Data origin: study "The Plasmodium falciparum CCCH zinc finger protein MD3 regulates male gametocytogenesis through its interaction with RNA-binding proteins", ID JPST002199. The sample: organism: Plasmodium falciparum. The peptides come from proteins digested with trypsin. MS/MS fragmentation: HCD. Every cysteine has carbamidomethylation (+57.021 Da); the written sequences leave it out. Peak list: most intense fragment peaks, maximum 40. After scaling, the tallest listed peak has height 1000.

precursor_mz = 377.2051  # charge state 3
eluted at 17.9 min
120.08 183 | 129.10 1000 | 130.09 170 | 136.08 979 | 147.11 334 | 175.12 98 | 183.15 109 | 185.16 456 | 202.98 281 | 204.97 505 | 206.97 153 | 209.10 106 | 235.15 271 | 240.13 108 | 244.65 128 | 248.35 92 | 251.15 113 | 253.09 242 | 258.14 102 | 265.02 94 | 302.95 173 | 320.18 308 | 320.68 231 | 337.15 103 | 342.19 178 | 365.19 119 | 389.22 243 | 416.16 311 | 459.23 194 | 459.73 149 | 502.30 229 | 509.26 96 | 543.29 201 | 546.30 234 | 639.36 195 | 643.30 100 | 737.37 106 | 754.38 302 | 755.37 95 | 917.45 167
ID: IVYDHINQK 99%
Modified residues: none | Chemical formula: C51H80N14O15 | Precursor mass error: +0.6 ppm | Matched intensity: 55% | Backbone bonds with an ion: 6 of 8 | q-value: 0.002 | Order not shown by the fragments: I1-V2, N7-Q8
Annotation: y1-H2O+ (129.10); y1-NH3+ (130.09); imm. Y (136.08); y1+ (147.11); a2+ (185.16); y2-NH3+ (258.14); y5++ (320.18); int. HIN (365.19); y3+ (389.22); int. YDH (416.16); y7++ (459.23); y4+ (502.30); y5+ (639.36); y6+ (754.38); y7+ (917.45)